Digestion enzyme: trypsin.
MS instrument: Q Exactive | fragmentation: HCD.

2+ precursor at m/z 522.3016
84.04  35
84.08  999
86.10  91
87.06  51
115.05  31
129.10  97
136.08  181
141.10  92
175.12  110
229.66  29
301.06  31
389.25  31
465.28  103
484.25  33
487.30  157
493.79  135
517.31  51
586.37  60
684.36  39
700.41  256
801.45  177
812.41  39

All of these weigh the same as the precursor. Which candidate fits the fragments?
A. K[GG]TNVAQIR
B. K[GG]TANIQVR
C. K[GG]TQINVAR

K[GG]TNVAQIR, labeled A.

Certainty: 0.99
Marked peaks: imm(Q-NH3) 84.04 | imm(L/I) 86.10 | imm(N) 87.06 | y(1) 175.12 | y(4) 487.30 | y(5) 586.37 | y(6) 700.41 | y(7) 801.45